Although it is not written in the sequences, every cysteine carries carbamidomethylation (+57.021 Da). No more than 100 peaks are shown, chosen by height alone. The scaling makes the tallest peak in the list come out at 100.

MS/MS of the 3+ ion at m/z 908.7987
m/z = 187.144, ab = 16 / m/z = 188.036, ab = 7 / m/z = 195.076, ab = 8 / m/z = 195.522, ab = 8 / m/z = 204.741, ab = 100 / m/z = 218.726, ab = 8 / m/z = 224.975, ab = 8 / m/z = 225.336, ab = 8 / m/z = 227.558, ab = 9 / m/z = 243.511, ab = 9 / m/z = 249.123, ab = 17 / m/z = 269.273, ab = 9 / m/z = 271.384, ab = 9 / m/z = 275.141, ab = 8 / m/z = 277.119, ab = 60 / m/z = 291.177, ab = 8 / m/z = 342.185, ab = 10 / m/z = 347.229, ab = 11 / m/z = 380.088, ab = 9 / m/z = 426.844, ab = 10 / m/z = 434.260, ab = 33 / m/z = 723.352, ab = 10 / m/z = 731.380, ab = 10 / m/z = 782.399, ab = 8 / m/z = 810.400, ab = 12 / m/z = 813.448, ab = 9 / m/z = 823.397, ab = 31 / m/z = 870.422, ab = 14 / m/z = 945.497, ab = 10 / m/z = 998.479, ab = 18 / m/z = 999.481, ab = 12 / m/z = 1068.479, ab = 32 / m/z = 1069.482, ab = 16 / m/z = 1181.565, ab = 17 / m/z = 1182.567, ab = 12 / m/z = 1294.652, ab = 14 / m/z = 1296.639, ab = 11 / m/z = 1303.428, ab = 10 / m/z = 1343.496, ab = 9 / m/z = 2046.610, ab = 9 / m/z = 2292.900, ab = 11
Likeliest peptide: EFLPLMLSQQSGVIINMASCASSIK
Reliability: 90%
Molecular formula: C118H198N30O37S3 | Backbone bonds with an ion: 8 of 24 | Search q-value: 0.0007 | Observed mass: 2723.374 Da
Peaks accounted for: 347.229 [y3]; 434.260 [y4]; 823.397 [y8]; 1068.479 [y10]; 1181.565 [y11]; 1294.652 [y12]; 277.119 [b2]; 731.380 [b6]; 249.123 [a2]; 342.185 [int(PLM)]; 1069.482 [y10 iso1]; 1182.567 [y11 iso1]

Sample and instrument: The proteins had been digested by trypsin. Spectra were acquired on Q Exactive.